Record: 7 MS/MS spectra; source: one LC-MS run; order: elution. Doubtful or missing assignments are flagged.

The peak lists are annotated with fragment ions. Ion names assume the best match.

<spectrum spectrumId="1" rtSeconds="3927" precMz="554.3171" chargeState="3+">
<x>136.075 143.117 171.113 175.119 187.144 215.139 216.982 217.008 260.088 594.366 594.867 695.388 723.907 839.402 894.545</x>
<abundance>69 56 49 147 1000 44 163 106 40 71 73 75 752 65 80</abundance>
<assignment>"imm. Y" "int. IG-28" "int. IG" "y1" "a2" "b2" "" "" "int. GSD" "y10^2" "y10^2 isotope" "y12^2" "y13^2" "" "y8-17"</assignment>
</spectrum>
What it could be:
- TIGSDYIVLGRPITR - good, 90%
PTMs: none | Matched intensity: 88% | Protein: Orotidine 5'-phosphate decarboxylase (pyrF, Q8DTV1) | Species: Streptococcus mutans | Order taken from the database: T1-I2, S4-D5, Y6-T14

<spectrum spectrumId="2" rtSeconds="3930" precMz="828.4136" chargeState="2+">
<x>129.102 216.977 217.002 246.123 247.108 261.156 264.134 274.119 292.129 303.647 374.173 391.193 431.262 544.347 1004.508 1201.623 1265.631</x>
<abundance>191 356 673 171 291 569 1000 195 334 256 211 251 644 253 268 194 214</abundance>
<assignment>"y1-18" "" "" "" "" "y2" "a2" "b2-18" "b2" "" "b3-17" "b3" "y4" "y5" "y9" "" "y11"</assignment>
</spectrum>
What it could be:
- QYVNFM[+15.9949]NAQLGINK - good, 85%
- QYVNYMNAQLGINK - speculative, 5%
PTMs: oxidation on M6 | Matched intensity: 68% | Order taken from the database: Q1-Y2, N4-F5, M6-Q9, G11-I12, N13-K14

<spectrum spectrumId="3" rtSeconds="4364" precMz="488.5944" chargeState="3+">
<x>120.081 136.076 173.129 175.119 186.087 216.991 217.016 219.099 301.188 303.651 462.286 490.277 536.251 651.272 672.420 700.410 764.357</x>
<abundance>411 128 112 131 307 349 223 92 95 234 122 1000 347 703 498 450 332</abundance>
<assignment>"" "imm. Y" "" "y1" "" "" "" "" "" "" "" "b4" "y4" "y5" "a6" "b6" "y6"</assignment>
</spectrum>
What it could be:
- RLGYPLLDEMTR - good, 90%
PTMs: none | Matched intensity: 65% | Protein: Glycine--tRNA ligase alpha subunit (glyQ, Q8CWY6) | Species: Streptococcus mutans | Order taken from the database: R1-Y4, P5-L6, E9-T11

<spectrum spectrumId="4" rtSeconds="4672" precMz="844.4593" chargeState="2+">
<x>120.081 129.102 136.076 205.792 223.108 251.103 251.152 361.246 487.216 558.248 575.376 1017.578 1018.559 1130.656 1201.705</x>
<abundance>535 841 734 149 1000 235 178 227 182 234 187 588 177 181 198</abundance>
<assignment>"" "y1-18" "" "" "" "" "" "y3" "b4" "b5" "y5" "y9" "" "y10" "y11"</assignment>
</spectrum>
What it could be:
- NDKEAIAEEITILTK - good, 90%
PTMs: none | Matched intensity: 47% | Protein: Phosphoenolpyruvate carboxylase (ppc, Q8DV10) | Species: Streptococcus mutans | Order taken from the database: N1-E4, A7-I10, T11-I12, L13-K15

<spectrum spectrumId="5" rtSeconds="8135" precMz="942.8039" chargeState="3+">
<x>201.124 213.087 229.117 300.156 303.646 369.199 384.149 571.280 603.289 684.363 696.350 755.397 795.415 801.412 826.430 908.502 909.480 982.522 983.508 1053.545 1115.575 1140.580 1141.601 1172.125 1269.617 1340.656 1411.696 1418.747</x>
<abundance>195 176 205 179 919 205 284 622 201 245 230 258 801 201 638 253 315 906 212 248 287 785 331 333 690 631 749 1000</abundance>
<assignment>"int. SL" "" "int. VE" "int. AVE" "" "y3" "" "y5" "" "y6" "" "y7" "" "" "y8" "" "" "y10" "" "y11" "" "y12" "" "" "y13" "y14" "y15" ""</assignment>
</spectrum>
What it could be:
- TGWSDASLAVENALAAESAGVAALAMHGR - good, 90%
PTMs: none | Matched intensity: 54% | Protein: tRNA-dihydrouridine synthase (SMU_187c, Q8DW83) | Species: Streptococcus mutans | Order taken from the database: T1-L14, G20-V21, A25-M26, H27-R29

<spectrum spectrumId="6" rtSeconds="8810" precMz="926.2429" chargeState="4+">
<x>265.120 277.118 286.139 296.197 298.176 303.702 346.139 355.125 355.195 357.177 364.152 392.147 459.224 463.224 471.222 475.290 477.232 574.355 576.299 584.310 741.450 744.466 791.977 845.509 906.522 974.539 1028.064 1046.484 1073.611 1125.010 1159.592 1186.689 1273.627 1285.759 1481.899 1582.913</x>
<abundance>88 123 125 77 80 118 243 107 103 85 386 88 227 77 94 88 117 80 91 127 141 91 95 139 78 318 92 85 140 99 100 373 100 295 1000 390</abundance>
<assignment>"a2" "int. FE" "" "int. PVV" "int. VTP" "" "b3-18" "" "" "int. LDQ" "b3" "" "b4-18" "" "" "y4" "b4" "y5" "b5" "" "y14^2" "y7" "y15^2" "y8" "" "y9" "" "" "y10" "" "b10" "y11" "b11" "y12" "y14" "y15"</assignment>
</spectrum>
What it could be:
- EYALVNLDQLNVFEDGAEVTPVVLVETGIVKAEK - good, 90%
PTMs: none | Matched intensity: 80% | Protein: Large ribosomal subunit protein uL15 (rplO, Q8DS31) | Species: Streptococcus mutans | Order taken from the database: E1-A3, N6-L10, V12-V19, P21-V22, G28-I29, K31-K34

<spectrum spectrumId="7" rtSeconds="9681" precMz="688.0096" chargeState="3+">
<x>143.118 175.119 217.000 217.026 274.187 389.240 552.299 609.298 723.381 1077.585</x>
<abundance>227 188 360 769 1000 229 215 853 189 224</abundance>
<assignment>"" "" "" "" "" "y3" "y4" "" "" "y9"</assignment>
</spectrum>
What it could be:
- EMYFSDLVNAIQVYLEK - tentative, 60%

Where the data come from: The sample was obtained from Streptococcus mutans serotype C. Conditions of this sample: material: cytoplasmic membrane; medium: Terleckyj defined medium; genotype: sfp deletion. Protease used: trypsin. Instrument | Q Exactive HF.